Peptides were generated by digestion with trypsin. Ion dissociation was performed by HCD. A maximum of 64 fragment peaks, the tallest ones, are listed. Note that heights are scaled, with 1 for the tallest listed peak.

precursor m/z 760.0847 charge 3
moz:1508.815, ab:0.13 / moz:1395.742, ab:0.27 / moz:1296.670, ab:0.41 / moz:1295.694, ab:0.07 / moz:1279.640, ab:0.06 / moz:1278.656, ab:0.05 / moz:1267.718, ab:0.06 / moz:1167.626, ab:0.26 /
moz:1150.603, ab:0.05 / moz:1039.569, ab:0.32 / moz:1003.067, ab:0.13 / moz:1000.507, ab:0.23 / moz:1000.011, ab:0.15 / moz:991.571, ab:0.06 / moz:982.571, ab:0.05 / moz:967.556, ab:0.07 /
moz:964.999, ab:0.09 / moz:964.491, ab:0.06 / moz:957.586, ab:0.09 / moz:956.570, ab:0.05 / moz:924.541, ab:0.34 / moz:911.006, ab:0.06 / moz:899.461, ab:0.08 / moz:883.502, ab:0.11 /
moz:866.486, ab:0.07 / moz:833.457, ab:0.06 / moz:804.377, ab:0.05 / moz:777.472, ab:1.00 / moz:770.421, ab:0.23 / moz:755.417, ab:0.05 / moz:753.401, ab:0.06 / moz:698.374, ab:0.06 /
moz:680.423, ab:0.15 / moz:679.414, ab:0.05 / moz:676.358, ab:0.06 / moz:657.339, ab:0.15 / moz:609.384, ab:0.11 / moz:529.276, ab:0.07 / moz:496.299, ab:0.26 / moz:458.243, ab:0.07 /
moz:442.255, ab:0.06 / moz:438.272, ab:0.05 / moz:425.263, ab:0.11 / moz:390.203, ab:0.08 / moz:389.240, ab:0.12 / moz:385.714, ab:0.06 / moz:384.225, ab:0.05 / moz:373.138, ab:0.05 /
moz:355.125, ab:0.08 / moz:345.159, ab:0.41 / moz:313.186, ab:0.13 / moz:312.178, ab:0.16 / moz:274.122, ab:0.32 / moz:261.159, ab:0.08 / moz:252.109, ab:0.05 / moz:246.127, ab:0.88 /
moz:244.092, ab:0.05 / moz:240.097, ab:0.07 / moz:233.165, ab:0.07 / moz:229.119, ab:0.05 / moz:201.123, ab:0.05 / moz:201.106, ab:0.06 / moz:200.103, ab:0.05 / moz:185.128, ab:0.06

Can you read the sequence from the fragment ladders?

The neutral mass calculated from the precursor m/z 760.0847 and charge 3+ is 2277.232 Da.

Series: y; read from: C-terminus; start: water plus a proton (19.018):
y2 312.178: +293.160 = a gap (could be H + R, in either order)
y3 425.263: +113.085 = L/I
y4 496.299: +71.036 = A
y5 609.384: +113.085 = L/I
y6 680.423: +71.039 = A
y7 777.472: +97.049 = P
y8 924.541: +147.069 = F
y9 1039.569: +115.028 = a mass that would fit D
y10 1167.626: +128.057 = Q
y11 1296.670: +129.044 = E
y12 1395.742: +99.072 = V
y13 1508.815: +113.073 = L/I
Whole peptide (MH+) minus the last y ion: 769.42 = an open gap

Starting from a proton (1.007), the b series reads from the N-terminus:
b2 274.122: +273.115 = a gap (could be C(+57.02) + L/I, or S + W, in either order)
b3 345.159: +71.037 = A
b4 458.243: +113.084 = L/I
b5 529.276: +71.033 = A
b6 657.339: +128.063 = Q
b7 770.421: +113.082 = L/I
b8 883.502: +113.081 = L/I
b9 982.571: +99.069 = V

The steps fix {273.115}ALAQLLVEQ{115.028}FPALAL{293.160}, where a mass stands for residues that they leave open. Each L may be isoleucine.

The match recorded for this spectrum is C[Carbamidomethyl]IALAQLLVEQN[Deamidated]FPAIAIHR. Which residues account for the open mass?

273.115 Da is C[Carbamidomethyl]I, whose residues add up to 273.115.
115.028 Da is N[Deamidated], whose residues add up to 115.027.
293.160 Da is HR, whose residues add up to 293.160.
Total: 2277.230 Da calculated, 2277.232 Da from the precursor.

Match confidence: 0.98
Matched peaks: 312.18 y2 | 425.26 y3 | 496.30 y4 | 609.38 y5 | 680.42 y6 | 777.47 y7 | 389.24 y7^2 | 924.54 y8 | 1039.57 y9 | 1167.63 y10 | 1296.67 y11 | 1395.74 y12 | 698.37 y12^2 | 1508.82 y13 | 911.01 y16^2 | 967.56 y17^2 | 1003.07 y18^2 | 274.12 b2 | 345.16 b3 | 458.24 b4 | 529.28 b5 | 657.34 b6 | 770.42 b7 | 883.50 b8 | 982.57 b9 | 1150.60 y10-NH3 | 1278.66 y11-H2O | 1279.64 y11-NH3 | 753.40 b7-NH3 | 866.49 b8-NH3 | 246.13 a2 | 185.13 int. IA | 200.10 int. AQ | 201.12 int. VE-CO | 229.12 int. VE | 244.09 int. QN[Deamidated] | 313.19 int. LAQ | 355.13 int. EQN[Deamidated]-H2O | 373.14 int. EQN[Deamidated] | 384.23 int. ALAQ